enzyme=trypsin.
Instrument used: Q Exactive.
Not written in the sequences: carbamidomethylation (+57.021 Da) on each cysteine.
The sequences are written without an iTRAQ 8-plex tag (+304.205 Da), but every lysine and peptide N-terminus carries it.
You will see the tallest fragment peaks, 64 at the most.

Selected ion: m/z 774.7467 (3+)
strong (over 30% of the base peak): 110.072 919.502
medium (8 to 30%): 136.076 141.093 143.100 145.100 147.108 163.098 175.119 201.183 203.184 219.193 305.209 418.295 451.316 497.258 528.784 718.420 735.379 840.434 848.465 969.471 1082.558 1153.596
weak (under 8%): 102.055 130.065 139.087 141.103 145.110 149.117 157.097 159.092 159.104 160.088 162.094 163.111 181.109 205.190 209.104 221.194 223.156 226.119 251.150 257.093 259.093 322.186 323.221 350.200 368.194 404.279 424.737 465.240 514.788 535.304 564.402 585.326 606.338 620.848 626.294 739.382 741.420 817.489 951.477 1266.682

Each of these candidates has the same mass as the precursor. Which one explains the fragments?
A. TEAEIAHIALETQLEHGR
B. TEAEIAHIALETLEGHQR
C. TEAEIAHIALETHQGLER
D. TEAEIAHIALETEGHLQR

Candidate B, TEAEIAHIALETLEGHQR. b and y ions with a match: 15 for A, 17 for B, 15 for C and 15 for D.

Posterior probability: 0.99
Peak assignments: 102.055 is imm(E) | 110.072 is imm(H) | 175.119 is y1 | 181.109 is int AH-CO | 209.104 is int AH | 223.156 is int HI-CO | 251.150 is int HI | 322.186 is int IAH | 497.258 is y4 | 528.784 is b7 2+ | 535.304 is b2 | 585.326 is b8 2+ | 606.338 is b3 | 620.848 is b9 2+ | 626.294 is y5 | 735.379 is b4 | 739.382 is y6 | 840.434 is y7 | 848.465 is b5 | 919.502 is b6 | 969.471 is y8 | 1082.558 is y9 | 1153.596 is y10 | 1266.682 is y11